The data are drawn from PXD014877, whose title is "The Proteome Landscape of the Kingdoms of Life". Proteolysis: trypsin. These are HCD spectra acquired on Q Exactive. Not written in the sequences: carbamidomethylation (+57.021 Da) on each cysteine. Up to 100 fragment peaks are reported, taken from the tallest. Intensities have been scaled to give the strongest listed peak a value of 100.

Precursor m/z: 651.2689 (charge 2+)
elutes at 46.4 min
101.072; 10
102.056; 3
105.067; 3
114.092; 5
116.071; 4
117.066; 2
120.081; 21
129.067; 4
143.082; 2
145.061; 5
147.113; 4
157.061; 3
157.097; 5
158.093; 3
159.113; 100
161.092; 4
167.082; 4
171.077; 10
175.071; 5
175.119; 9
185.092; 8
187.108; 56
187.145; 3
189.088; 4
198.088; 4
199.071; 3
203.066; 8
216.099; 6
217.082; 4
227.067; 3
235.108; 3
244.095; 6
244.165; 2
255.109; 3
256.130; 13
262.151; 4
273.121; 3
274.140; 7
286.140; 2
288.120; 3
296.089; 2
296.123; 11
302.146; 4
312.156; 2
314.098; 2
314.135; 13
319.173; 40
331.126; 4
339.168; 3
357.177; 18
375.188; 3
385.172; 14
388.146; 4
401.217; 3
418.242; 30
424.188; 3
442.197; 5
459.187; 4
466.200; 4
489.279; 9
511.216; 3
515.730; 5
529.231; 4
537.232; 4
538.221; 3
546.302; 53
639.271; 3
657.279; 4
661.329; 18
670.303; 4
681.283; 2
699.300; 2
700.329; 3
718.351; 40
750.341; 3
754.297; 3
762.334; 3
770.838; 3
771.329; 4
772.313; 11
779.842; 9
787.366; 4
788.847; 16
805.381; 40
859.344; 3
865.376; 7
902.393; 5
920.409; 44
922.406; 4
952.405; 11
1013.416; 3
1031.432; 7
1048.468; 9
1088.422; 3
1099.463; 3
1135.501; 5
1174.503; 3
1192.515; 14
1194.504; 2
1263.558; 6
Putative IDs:
1. SDFSDCEQSVK [less likely, 35%]
Fragment matches: 101.072 immonium Q | 102.056 immonium E | 120.081 immonium F | 147.113 y1 | 175.071 a2 | 203.066 b2 | 424.188 y7-H2O++ | 750.341 y6 | 865.376 y7 | 952.405 y8 | 1099.463 y9